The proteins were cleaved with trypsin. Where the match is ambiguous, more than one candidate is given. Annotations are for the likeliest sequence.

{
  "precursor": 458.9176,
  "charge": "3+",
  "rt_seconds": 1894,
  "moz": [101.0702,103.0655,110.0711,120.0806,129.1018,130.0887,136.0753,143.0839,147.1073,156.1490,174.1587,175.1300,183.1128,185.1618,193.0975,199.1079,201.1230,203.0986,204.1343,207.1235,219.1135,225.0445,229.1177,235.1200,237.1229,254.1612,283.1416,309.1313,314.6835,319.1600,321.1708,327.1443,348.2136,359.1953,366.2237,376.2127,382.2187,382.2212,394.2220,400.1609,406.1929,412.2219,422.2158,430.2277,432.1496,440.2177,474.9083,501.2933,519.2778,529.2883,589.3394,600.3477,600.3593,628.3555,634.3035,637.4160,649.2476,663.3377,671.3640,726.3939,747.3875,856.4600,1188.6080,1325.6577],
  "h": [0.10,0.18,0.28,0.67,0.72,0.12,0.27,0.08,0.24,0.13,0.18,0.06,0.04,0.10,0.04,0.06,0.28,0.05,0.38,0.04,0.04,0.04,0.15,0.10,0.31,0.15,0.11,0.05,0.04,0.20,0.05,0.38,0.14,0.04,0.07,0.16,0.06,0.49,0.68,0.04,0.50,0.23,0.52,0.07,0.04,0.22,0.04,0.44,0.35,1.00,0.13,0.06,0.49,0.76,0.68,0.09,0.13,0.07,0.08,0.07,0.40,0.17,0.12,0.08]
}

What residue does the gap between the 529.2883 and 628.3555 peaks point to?
The step is 99.0672; valine (V) has residue mass 99.0684 and matches it.

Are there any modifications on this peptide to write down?
Modifications to report: none.

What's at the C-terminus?
Lysine, symbol K.

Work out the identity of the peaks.
204.1343 (y2), 319.1600 (y3), 406.1929 (y4), 519.2778 (y5), 634.3035 (y6), 747.3875 (y7), 254.1612 (b2), 382.2187 (b3), 529.2883 (b4), 628.3555 (b5), 314.6835 (b5^2), 856.4600 (b7), 129.1018 (y1-18), 501.2933 (a4), 600.3593 (a5), 101.0702 (imm. Q), 120.0806 (imm. F)

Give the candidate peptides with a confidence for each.
RPQFVIDISDGK, probability 0.99

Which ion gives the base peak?
The signal at m/z 529.2883 corresponds to b4, namely the first 4 residues (RPQF), charge 1+.

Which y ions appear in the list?
y2, y3, y4, y5, y6 and y7.